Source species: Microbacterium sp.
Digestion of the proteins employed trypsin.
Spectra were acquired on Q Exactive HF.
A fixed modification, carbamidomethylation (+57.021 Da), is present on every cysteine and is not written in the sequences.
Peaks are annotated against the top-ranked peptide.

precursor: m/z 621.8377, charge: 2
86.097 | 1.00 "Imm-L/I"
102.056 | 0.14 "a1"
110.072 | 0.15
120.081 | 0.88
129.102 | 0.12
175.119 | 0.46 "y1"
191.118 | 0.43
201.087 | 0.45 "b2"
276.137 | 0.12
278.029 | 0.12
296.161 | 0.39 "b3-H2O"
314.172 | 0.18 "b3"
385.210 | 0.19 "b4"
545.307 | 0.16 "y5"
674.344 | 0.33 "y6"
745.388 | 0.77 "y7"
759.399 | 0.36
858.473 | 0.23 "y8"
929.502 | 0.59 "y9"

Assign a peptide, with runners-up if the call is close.
EALAIAEIAGER
Est. probability: 99%

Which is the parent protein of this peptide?
tRNA-specific 2-thiouridylase MnmA (mnmA, A0A4Y4B297, Microbacterium maritypicum), residues 275 to 286.